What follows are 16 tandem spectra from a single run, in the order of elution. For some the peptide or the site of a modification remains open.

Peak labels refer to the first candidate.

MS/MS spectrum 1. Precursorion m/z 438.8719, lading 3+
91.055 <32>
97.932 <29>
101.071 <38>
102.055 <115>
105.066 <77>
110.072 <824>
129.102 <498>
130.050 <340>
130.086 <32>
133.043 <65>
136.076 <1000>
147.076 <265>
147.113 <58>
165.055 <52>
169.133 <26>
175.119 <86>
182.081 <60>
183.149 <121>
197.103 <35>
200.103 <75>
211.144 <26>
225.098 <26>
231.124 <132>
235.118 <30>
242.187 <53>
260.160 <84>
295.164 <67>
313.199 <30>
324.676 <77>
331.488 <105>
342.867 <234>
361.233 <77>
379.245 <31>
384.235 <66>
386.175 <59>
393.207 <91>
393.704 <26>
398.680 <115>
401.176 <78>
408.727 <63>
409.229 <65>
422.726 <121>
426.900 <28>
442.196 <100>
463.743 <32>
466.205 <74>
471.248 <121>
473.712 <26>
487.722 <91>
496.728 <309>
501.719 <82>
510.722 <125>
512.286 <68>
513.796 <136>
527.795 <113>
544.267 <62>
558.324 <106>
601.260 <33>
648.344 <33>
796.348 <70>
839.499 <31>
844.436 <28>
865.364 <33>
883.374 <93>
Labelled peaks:
136.076 → imm(Y)
110.072 → imm(H)
510.722 → b9 2+
398.680 → b7 2+
442.196 → b8 2+
883.374 → b8
796.348 → b7
295.164 → y2
384.235 → b4
133.043 → imm(C(cam))
544.267 → b5
386.175 → y6 2+
865.364 → b8-H2O
313.199 → b3
Sequence: RVGAC(cam)HDSHYL, likely

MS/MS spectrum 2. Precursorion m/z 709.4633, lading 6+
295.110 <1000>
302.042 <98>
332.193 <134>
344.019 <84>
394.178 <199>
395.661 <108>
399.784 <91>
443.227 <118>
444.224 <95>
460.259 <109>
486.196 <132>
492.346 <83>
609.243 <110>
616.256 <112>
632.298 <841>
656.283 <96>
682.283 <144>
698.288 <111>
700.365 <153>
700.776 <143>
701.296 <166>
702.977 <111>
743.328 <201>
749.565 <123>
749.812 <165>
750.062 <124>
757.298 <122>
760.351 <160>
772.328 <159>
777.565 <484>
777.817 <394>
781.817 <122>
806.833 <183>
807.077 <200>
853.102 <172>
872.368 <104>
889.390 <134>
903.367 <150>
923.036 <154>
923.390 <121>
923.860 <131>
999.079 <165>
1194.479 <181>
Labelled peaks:
295.110 → b2
632.298 → y6
743.328 → y7-NH3
394.178 → b3
999.079 → y28 3+
760.351 → y7
332.193 → y3
889.390 → y8
757.298 → y13 2+
443.227 → y4-NH3
460.259 → y4
872.368 → y8-NH3
Sequence: YMVETSDQATQGGDHAEDHAHEGAPTHDDQEEQGDQNAK via the M+3 peak, toss-up

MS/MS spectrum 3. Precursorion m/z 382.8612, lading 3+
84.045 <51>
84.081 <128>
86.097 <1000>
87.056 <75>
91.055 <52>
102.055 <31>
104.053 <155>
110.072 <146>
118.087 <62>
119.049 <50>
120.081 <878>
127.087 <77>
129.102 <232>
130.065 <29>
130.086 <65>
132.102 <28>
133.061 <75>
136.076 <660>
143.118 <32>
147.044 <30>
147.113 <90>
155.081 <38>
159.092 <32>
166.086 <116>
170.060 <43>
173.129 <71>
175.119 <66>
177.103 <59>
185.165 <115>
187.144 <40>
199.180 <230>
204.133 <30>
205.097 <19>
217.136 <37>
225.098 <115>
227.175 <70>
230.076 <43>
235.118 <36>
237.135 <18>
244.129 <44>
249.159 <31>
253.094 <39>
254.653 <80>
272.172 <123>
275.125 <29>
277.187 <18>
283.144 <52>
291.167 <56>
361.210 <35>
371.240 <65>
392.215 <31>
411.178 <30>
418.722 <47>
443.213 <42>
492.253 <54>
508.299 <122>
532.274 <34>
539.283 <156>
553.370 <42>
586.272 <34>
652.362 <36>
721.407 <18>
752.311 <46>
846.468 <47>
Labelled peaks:
120.081 → imm(F)
136.076 → imm(Y)
110.072 → imm(H)
272.172 → y2
508.299 → y4
254.653 → y4 2+
87.056 → imm(N)
175.119 → y1
371.240 → y3
492.253 → y8 2+
283.144 → a2
418.722 → y7 2+
361.210 → y6 2+
721.407 → y6
Sequence: YFDNVHVPR, very likely
Calculated monoisotopic mass: 1145.5618 Da | Protein's organism: Nematostella vectensis

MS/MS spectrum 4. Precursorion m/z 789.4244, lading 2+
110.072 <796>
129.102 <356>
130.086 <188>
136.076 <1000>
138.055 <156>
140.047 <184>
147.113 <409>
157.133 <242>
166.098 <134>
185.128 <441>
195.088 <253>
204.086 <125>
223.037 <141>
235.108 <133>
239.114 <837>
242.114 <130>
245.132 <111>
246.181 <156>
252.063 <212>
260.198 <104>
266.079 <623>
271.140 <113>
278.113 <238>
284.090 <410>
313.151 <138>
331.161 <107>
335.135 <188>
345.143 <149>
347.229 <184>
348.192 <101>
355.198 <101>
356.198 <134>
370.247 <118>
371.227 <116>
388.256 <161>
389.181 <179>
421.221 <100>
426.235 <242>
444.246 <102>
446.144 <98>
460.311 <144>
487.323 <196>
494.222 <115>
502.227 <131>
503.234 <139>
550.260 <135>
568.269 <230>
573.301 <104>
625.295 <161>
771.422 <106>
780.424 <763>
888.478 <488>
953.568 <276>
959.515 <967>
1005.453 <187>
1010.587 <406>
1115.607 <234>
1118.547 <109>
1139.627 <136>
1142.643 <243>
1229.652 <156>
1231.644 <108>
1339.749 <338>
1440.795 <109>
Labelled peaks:
239.114 → b2
110.072 → imm(H)
780.424 → p-H2O 2+
147.113 → y1
1010.587 → y10
129.102 → y1-H2O
1339.749 → y13
953.568 → y9
568.269 → b5
130.086 → y1-NH3
1005.453 → b10
347.229 → y3
625.295 → b6
246.181 → y2
460.311 → y4
503.234 → b10 2+
1139.627 → y11
550.260 → b5-H2O
371.227 → y7-H2O 2+
1440.795 → y14
1118.547 → b11
1231.644 → b12
421.221 → b4-H2O
Sequence: HTSLEGPPGEILTVK, very likely
Calculated monoisotopic mass: 1576.8461 Da

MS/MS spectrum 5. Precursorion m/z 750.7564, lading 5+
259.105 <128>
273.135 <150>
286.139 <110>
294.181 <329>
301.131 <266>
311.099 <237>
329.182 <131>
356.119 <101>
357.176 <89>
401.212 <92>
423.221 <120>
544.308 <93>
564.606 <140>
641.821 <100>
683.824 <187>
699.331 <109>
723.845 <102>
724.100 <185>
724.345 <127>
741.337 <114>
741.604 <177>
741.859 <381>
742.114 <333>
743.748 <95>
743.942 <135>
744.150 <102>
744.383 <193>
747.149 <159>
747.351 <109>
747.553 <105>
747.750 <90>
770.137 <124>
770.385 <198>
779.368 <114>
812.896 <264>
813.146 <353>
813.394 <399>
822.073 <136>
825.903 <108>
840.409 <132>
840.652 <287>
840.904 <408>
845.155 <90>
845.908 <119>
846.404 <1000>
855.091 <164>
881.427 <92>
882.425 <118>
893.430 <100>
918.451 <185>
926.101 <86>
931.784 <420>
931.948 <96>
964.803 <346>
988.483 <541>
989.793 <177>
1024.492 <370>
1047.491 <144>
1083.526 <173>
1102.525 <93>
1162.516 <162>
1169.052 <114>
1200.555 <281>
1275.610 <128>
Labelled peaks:
846.404 → y14 2+
988.483 → y25 3+
931.784 → y23 3+
964.803 → y24 3+
294.181 → y2
683.824 → y11 2+
1083.526 → y28 3+
855.091 → y21 3+
747.149 → p-NH3 5+
1047.491 → y17 2+
564.606 → y14 3+
822.073 → y20 3+
259.105 → b3
423.221 → y3
779.368 → y19 3+
741.337 → y12 2+
286.139 → int(GDI)
747.351 → p-NH3 5+ isotope
747.553 → p-NH3 5+ 2nd isotope
356.119 → b4-NH3
893.430 → y22 3+
747.750 → p-NH3 5+ 3rd isotope
357.176 → int(LEN)
Sequence: SNGNQGDIAVDDVKLENC(cam)KPLDVTRPC(cam)NTDEFK via the M+1 peak, likely; SN(deam)GNQGDIAVDDVKLENC(cam)KPLDVTRPC(cam)NTDEFK, long shot; SNGN(deam)QGDIAVDDVKLENC(cam)KPLDVTRPC(cam)NTDEFK, long shot
Protein's organism: Nematostella vectensis

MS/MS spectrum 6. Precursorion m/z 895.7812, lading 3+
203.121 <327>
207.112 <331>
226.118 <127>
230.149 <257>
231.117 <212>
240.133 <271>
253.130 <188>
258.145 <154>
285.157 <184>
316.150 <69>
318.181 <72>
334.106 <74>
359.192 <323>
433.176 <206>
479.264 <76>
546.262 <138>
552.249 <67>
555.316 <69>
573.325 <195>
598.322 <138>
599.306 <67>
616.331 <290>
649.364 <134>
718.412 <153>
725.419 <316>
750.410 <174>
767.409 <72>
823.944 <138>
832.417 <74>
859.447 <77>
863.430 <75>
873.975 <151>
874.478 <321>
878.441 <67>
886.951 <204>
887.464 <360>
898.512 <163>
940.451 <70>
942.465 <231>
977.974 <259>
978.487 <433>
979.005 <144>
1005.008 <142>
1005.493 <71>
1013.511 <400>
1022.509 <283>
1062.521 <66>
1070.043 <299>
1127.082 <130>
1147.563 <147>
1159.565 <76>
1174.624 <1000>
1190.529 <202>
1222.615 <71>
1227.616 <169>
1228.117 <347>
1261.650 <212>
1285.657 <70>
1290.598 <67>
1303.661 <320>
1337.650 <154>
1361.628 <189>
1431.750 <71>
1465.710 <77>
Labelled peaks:
1013.511 → y19 2+
1228.117 → y23 2+ isotope
203.121 → a2
1070.043 → y20 2+
977.974 → y18 2+
942.465 → y17 2+
231.117 → b2
433.176 → b4
1227.616 → y23 2+
898.512 → y8
546.262 → b5
832.417 → y15 2+
334.106 → int(MSD)
316.150 → int(SDI)
Sequence: VMSDILAAGYHVDADLDHGTTLNKK via the M+1 peak, very likely
Calculated monoisotopic mass: 2683.3276 Da | Protein's organism: Nematostella vectensis

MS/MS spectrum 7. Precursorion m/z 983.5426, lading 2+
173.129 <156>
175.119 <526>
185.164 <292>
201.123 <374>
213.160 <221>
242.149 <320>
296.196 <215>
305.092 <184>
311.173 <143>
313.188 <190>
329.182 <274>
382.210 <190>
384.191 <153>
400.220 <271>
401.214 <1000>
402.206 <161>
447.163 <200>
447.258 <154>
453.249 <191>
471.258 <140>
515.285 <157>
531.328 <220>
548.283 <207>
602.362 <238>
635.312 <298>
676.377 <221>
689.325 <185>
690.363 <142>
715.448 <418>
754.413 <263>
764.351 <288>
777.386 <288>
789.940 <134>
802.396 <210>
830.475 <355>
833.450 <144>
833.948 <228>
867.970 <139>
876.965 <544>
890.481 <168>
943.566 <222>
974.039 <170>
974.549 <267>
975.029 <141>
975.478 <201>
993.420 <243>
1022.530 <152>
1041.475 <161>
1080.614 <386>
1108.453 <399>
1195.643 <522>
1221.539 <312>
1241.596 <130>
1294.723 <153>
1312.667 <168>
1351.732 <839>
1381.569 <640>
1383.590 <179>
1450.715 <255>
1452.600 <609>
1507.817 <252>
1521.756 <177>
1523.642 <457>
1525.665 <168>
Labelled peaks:
1351.732 → y13
876.965 → y18 2+
175.119 → y1
1195.643 → y11
715.448 → y7
1080.614 → y10
830.475 → y8
185.164 → a2
974.549 → p-H2O 2+ isotope
754.413 → y15 2+
1507.817 → y15
602.362 → y6
833.948 → y17 2+ isotope
943.566 → y9
676.377 → y13 2+
213.160 → b2
531.328 → y5
313.188 → int(GVGV)
974.039 → p-H2O 2+
515.285 → b6
1294.723 → y12
1022.530 → b11
833.450 → y17 2+
867.970 → y18-H2O 2+
789.940 → y16 2+
Sequence: VISSAGVGVDHIDLAAATIR via the M+1 peak, near certain
Calculated monoisotopic mass: 1964.0691 Da | Protein's organism: Nematostella vectensis

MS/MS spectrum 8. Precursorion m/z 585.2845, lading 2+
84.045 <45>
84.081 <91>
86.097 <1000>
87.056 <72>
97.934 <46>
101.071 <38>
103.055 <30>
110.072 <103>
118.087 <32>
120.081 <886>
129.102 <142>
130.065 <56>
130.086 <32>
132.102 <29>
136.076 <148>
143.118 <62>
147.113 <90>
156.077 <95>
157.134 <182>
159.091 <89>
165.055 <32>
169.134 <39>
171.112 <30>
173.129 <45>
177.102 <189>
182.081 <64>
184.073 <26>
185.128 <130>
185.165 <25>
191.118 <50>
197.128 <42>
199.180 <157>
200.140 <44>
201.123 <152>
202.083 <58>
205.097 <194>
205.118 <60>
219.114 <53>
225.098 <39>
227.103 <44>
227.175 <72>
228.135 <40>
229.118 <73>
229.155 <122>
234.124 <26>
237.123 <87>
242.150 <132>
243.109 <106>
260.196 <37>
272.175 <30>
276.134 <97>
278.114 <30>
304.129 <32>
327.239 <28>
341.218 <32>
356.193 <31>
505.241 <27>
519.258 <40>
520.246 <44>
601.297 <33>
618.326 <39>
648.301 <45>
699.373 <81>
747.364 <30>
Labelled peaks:
86.097 → imm(L/I)
120.081 → imm(F)
205.097 → b2
177.102 → a2
201.123 → int(IS)
136.076 → imm(Y)
243.109 → y2
110.072 → imm(H)
276.134 → b3
156.077 → y1
229.118 → int(VE)
219.114 → int(FA)
191.118 → int(FA-CO)
173.129 → int(IS-CO)
84.045 → imm(E-H2O)
648.301 → y5
519.258 → y4
225.098 → y2-H2O
356.193 → y3
747.364 → y6
Sequence: GFAFVEYISH, very likely
Calculated monoisotopic mass: 1168.5553 Da | Protein's organism: Nematostella vectensis

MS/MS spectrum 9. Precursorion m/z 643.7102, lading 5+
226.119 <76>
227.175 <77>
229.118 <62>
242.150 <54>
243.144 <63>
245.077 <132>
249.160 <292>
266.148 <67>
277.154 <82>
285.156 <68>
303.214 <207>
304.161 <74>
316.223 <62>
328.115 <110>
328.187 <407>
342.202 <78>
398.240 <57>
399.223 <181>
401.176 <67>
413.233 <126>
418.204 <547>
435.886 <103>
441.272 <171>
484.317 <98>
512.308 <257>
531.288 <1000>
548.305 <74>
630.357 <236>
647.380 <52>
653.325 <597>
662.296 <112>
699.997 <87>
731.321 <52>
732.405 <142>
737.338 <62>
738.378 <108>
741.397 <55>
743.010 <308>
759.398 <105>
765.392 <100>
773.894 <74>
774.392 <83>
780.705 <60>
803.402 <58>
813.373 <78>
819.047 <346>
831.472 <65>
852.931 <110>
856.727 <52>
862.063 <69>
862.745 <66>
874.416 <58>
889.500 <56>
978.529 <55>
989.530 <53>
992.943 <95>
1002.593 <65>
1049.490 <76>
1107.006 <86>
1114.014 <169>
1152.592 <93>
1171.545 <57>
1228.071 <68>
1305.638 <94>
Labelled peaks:
531.288 → y4
418.204 → y3
819.047 → b21 3+
743.010 → b19 3+
630.357 → y5
1114.014 → b19 2+
245.077 → int(DE)
662.296 → b17 3+
759.398 → y6
992.943 → b17 2+
699.997 → b18 3+
342.202 → int(EVL)
1049.490 → b18 2+
226.119 → b2-NH3
304.161 → y2
862.063 → b22 3+
1228.071 → b21 2+
401.176 → y3-NH3
266.148 → y4 2+
243.144 → b2
229.118 → int(ID)
780.705 → b20 3+
731.321 → b6
Sequence: NKTEEEQATEKELGHMELEIDEVLNER via the M+1 peak, very likely
Calculated monoisotopic mass: 3212.5143 Da | Protein's organism: Nematostella vectensis

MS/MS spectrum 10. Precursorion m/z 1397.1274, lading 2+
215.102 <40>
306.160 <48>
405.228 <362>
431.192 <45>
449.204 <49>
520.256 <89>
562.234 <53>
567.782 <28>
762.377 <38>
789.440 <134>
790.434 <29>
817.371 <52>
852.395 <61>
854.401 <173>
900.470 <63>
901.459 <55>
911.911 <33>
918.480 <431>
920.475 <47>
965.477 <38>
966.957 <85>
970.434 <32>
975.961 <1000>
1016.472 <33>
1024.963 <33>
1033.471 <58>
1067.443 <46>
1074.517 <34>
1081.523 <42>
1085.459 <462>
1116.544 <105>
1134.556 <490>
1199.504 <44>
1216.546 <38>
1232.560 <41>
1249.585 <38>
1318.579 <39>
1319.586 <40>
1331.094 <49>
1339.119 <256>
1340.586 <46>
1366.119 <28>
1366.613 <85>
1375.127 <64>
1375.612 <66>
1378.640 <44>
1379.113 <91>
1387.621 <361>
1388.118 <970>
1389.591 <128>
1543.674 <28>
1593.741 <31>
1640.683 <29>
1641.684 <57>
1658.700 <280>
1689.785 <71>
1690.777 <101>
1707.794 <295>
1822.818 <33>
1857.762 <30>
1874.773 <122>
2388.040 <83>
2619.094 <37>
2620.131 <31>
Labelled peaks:
975.961 → y17 2+
1388.118 → p-NH3 2+
1134.556 → y9
1085.459 → b9
918.480 → y7
405.228 → y3
1387.621 → p-H2O 2+
1707.794 → y15
1658.700 → b15
1339.119 → y23 2+
854.401 → y15 2+
789.440 → y6
1874.773 → b17
1116.544 → y9-H2O
1690.777 → y15-NH3
520.256 → y4
966.957 → y17-H2O 2+
2388.040 → b21
1689.785 → y15-H2O
900.470 → y7-H2O
1033.471 → y18 2+
1641.684 → b15-NH3
901.459 → y7-NH3
562.234 → b5-H2O
449.204 → b4
306.160 → y2
1067.443 → b9-H2O
431.192 → b4-H2O
1199.504 → b10
1232.560 → y10-NH3
215.102 → b2
1249.585 → y10
1024.963 → y18-NH3 2+
911.911 → y16 2+
1822.818 → y16
970.434 → b8
1593.741 → y14
1857.762 → b17-NH3
1640.683 → b15-H2O
1543.674 → b14
Sequence: DVFSMFDKDNSGSIDTDELRDVMR via the M+1 peak, near certain
Calculated monoisotopic mass: 2791.2429 Da | Protein's organism: Nematostella vectensis

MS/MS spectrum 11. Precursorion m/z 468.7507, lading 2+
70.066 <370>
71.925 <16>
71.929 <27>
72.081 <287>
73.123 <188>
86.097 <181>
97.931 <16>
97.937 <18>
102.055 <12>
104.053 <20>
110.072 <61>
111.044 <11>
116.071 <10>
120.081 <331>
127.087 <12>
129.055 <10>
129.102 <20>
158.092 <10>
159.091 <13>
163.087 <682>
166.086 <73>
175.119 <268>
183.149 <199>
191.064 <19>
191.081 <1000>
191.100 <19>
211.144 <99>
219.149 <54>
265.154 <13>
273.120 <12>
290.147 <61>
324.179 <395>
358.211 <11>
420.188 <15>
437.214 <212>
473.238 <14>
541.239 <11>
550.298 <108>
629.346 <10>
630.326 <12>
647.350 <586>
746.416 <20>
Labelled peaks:
191.081 → b1
163.087 → a1
647.350 → b5
324.179 → y5 2+
70.066 → imm(P)
120.081 → imm(F)
72.081 → imm(V)
175.119 → y1
437.214 → y3
183.149 → int(PL-CO)
86.097 → imm(L/I)
550.298 → y4
211.144 → int(PL)
290.147 → b2
746.416 → y6
420.188 → y3-NH3
473.238 → int(PLFD)
630.326 → y5-NH3
273.120 → y2-NH3
358.211 → int(PLF)
158.092 → y1-NH3
629.346 → b5-H2O
Sequence: (carb)-FVPLFDR, very likely
Calculated monoisotopic mass: 935.4865 Da | Protein's organism: Nematostella vectensis

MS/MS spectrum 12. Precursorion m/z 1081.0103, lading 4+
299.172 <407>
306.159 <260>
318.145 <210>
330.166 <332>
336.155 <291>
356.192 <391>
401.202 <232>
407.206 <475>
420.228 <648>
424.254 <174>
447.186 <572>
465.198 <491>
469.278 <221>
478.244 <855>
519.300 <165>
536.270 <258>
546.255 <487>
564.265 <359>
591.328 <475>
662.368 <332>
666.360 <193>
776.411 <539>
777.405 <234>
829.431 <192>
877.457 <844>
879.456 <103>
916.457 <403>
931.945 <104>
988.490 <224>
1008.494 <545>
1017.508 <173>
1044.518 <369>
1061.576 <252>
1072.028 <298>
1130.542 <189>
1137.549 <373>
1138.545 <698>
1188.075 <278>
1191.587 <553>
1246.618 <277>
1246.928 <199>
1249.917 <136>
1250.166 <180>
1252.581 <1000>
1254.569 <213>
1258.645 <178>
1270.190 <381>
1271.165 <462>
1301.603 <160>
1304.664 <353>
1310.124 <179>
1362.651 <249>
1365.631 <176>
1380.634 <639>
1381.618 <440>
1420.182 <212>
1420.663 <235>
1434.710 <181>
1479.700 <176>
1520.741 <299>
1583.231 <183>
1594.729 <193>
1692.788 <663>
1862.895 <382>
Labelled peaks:
1252.581 → y11
478.244 → y4
877.457 → y8
1138.545 → y10 isotope
1380.634 → y12
447.186 → b4-H2O
1008.494 → y9
776.411 → y7
465.198 → b4
546.255 → b5-H2O
591.328 → y5
407.206 → y3
299.172 → int(NAL)
1137.549 → y10
564.265 → b5
330.166 → int(TEV)
662.368 → y6
336.155 → b3
306.159 → y2
536.270 → a5
1420.663 → b25 2+
318.145 → b3-H2O
1594.729 → y14
1583.231 → b28-NH3 2+
1479.700 → y13
Sequence: AYTEVPSTPLHTAAVLKEEEEN(deam)WQDVQDEMTNALATMR via the M+2 peak, toss-up; AYTEVPSTPLHTAAVLKEEEENWQDVQDEMTNALATMR via the M+3 peak, long shot; AYTEVPSTPLHTAAVLKEEEENWQ(deam)DVQDEMTNALATMR via the M+2 peak, long shot
Protein's organism: Nematostella vectensis

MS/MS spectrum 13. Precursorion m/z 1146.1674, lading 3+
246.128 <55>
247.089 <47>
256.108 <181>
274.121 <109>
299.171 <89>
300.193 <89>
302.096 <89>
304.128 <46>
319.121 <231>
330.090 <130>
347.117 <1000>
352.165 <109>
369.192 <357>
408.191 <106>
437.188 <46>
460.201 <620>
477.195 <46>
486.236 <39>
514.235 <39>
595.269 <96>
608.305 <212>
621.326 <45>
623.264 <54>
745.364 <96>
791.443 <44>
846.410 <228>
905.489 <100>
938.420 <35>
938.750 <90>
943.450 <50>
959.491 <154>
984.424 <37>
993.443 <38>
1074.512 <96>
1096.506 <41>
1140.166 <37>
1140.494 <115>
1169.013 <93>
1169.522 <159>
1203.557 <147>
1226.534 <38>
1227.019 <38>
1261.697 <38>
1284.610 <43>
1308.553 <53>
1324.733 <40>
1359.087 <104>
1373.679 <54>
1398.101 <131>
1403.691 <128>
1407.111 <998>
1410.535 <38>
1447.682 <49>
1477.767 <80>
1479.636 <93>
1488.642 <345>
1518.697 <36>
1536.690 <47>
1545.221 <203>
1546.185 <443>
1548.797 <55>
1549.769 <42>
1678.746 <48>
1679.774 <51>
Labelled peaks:
347.117 → b2
1407.111 → y23 2+
460.201 → b3
1488.642 → y24 2+
319.121 → a2
846.410 → y7
608.305 → y5
1169.522 → y19 2+ isotope
959.491 → y8
1203.557 → y10
1398.101 → y23-H2O 2+
1403.691 → y12
1140.494 → p-NH3 3+ isotope
274.121 → int(C(cam)I)
408.191 → y3
1074.512 → y9
595.269 → a4
745.364 → y6
1169.013 → y19 2+
1479.636 → y24-H2O 2+
246.128 → int(C(cam)I-CO)
623.264 → b4
1678.746 → y14
1536.690 → y25-NH3 2+
437.188 → int(C(cam)IY)
477.195 → int(PTYD)
1226.534 → y20 2+
1140.166 → p-NH3 3+
984.424 → b7
1518.697 → y13
Sequence: WC(cam)IYPTYDFTHC(cam)LC(cam)DSIEDITHSLC(cam)TK via the M+1 peak, near certain
Calculated monoisotopic mass: 3434.4716 Da | Protein's organism: Nematostella vectensis

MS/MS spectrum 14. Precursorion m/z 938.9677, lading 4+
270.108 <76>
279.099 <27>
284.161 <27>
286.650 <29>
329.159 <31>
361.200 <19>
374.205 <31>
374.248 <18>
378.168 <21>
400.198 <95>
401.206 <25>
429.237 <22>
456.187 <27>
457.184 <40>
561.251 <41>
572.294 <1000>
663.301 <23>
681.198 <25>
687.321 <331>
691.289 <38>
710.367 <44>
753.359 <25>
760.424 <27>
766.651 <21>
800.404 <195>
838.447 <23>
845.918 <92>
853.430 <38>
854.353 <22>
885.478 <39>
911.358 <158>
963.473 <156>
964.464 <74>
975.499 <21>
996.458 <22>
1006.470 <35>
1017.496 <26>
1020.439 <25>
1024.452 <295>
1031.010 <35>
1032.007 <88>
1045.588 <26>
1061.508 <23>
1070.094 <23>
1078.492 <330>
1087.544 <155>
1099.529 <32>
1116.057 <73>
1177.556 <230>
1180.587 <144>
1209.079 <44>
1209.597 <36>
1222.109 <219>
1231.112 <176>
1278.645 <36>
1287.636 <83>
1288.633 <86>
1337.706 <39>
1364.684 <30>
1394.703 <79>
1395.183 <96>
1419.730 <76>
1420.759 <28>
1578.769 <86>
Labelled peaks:
572.294 → y4
687.321 → y5
1078.492 → y8
1024.452 → b9
1177.556 → y9
1222.109 → b22-H2O 2+
800.404 → y6
1231.112 → b22 2+
911.358 → b8
963.473 → y7
1087.544 → b19 2+
1180.587 → b21 2+
845.918 → b15 2+
1287.636 → b23 2+
1394.703 → b25 2+
1116.057 → b20 2+
561.251 → b10 2+
457.184 → b4
691.289 → b6
1278.645 → b23-H2O 2+
1031.010 → b18 2+
286.650 → y4 2+
1420.759 → y24 2+
284.161 → int(PVS)
279.099 → int(DY)
456.187 → b8 2+
401.206 → int(LGET)
996.458 → a9
854.353 → b7
429.237 → int(TIVD)
378.168 → int(VDY)
361.200 → y2
Sequence: HGFDSFYGLPVSNLRPC(cam)LLGETIVDYLDPNWR via the M+2 peak, near certain
Calculated monoisotopic mass: 3749.8301 Da | Protein's organism: Nematostella vectensis

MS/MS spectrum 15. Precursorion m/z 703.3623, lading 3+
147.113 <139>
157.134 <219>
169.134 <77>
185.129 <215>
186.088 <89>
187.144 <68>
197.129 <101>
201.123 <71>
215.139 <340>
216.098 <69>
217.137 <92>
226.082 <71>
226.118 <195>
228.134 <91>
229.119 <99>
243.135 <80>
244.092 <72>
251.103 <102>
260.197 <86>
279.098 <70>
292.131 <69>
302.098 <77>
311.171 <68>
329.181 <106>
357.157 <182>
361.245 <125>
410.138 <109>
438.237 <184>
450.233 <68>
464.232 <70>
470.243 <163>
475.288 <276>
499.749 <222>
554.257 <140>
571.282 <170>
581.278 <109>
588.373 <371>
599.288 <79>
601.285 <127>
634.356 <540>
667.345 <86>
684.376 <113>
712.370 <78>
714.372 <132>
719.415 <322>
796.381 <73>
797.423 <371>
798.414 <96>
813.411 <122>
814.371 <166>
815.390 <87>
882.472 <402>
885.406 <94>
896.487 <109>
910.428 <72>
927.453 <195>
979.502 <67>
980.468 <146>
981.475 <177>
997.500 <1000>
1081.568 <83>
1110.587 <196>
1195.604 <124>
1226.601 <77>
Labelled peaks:
997.500 → y8
882.472 → y7
588.373 → y5
215.139 → int(TL)
719.415 → y6
475.288 → y4
157.134 → a2
185.129 → b2
1110.587 → y9
927.453 → b9
571.282 → b6
554.257 → b6-NH3
147.113 → y1
361.245 → y3
813.411 → b8
410.138 → int(DYM)
329.181 → b4
251.103 → int(DY-CO)
197.129 → int(TL-H2O)
229.119 → int(ID)
228.134 → int(NL)
186.088 → int(NA)
260.197 → y2
667.345 → b7-NH3
243.135 → int(LE)
1226.601 → b12
796.381 → b8-NH3
910.428 → b9-NH3
244.092 → int(EN)
201.123 → int(ID-CO)
226.082 → int(EN-H2O)
279.098 → int(DY)
216.098 → int(SQ)
187.144 → int(TL-CO)
311.171 → b4-H2O
Sequence: IAGSQNLENAIDYMLNTLK, likely

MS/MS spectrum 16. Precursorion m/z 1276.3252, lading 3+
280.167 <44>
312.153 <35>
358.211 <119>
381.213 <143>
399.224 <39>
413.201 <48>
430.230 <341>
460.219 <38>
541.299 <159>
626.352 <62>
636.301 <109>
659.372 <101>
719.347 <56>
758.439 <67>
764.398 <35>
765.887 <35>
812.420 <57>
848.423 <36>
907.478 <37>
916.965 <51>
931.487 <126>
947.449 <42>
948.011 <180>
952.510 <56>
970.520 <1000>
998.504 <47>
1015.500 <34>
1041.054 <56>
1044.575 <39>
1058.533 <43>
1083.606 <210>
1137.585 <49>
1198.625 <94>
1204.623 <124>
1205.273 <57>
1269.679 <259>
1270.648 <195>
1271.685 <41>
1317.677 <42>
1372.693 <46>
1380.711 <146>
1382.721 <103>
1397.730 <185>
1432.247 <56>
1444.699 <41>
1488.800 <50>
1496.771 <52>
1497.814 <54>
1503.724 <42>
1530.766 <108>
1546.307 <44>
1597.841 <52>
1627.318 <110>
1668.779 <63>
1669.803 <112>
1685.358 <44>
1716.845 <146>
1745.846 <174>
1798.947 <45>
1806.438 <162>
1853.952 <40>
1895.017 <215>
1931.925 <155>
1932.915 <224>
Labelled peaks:
970.520 → y9
430.230 → y4
1269.679 → y11
1932.915 → b16 isotope
1895.017 → y17
1083.606 → y10
1270.648 → b22-NH3 2+
1397.730 → y12
948.011 → y17 2+
1745.846 → b15
541.299 → y5-NH3
1931.925 → b16
1380.711 → y12-NH3
358.211 → int(PFL)
1627.318 → y28 2+
636.301 → int(PFLYD)
659.372 → y6
758.439 → y7
626.352 → int(PSLTVQ)
719.347 → b6-NH3
952.510 → y9-H2O
1041.054 → y18 2+
1597.841 → y14
413.201 → y4-NH3
947.449 → b8-NH3
1503.724 → b13
399.224 → int(PSLT)
460.219 → b4
312.153 → int(PDV)
Sequence: NTPFLYDLVMTHALEWPSLTVQWLPDVTKPEGK via the M+1 peak, very likely
Calculated monoisotopic mass: 3824.9488 Da | Protein's organism: Nematostella vectensis

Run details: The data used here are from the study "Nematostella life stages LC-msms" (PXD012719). The biological material was derived from Nematostella vectensis. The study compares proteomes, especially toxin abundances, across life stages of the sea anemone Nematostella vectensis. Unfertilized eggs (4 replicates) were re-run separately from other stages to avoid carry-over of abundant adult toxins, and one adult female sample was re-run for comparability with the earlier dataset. Digest: trypsin. MS2 spectra: HCD, acquired on Q Exactive.